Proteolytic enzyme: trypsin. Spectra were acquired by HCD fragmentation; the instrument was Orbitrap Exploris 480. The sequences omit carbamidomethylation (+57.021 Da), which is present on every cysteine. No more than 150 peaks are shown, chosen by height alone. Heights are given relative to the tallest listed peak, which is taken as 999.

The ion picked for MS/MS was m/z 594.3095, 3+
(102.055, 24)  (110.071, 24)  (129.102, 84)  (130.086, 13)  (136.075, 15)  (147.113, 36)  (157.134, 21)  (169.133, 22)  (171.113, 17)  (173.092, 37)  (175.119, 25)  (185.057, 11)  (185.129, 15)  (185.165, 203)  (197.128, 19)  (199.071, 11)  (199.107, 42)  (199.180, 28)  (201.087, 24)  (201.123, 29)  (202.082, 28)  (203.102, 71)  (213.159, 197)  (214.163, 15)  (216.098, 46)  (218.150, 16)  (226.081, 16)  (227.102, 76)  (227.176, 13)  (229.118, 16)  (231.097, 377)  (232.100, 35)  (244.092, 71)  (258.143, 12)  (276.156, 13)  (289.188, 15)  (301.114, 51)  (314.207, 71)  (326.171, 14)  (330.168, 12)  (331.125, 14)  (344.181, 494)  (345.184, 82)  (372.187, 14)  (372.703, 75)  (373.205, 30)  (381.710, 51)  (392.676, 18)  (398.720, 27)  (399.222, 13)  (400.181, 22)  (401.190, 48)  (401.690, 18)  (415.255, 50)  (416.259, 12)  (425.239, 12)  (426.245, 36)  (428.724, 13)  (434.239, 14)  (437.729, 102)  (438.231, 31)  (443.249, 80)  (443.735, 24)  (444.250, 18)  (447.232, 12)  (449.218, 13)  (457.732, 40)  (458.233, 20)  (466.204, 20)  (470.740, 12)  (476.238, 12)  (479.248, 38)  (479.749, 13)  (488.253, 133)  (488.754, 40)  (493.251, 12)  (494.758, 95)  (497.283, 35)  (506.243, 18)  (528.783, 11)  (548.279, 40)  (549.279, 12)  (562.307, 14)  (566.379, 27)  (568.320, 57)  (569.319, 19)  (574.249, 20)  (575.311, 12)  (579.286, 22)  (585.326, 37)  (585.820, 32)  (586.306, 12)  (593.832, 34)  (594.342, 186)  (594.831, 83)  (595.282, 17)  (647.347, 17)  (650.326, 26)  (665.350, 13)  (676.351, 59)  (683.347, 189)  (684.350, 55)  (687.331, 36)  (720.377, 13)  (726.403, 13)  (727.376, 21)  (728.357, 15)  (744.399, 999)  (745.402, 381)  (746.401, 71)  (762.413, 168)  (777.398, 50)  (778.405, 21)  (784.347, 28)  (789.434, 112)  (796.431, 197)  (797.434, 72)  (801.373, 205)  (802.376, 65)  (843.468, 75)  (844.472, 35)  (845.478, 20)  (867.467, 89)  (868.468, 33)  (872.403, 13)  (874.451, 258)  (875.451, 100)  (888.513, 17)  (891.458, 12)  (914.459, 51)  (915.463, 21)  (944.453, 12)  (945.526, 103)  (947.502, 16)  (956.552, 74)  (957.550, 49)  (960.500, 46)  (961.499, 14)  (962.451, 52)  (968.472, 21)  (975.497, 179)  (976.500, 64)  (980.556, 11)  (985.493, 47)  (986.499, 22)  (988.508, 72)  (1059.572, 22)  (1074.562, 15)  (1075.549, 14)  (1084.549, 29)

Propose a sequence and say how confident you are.
#1 SNEKDINLALDAAHAAK (99%)

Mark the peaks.
147.113 y1 | 218.150 y2 | 289.188 y3 | 426.245 y4 | 497.283 y5 | 568.320 y6 | 683.347 y7 | 796.431 y8 | 398.720 y8^2 | 867.467 y9 | 434.239 y9^2 | 980.556 y10 | 202.082 b2 | 331.125 b3 | 574.249 b5 | 687.331 b6 | 801.373 b7 | 401.190 b7^2 | 914.459 b8 | 457.732 b8^2 | 985.493 b9 | 493.251 b9^2 | 129.102 y1-H2O | 130.086 y1-NH3 | 201.123 y2-NH3 | 185.057 b2-NH3 | 784.347 b7-NH3 | 392.676 b7-NH3^2 | 449.218 b8-NH3^2 | 968.472 b9-NH3 | 372.187 NEK internal | 102.055 imm(E) | 110.071 imm(H) | 399.222 y8^2 iso1 | 401.690 b7^2 iso1 | 458.233 b8^2 iso1 | 569.319 y6 iso1 | 684.350 y7 iso1 | 797.434 y8 iso1 | 802.376 b7 iso1 | 868.468 y9 iso1 | 915.463 b8 iso1 | 986.499 b9 iso1
Probable co-eluting peptide: TELVPVTSANR/2 at m/z 593.82, with 175.119 y1 | 231.097 b2 | 344.181 b3 | 443.249 b4 | 447.232 y4 | 548.279 y5 | 647.347 y6 | 744.399 y7 | 843.468 y8 | 956.552 y9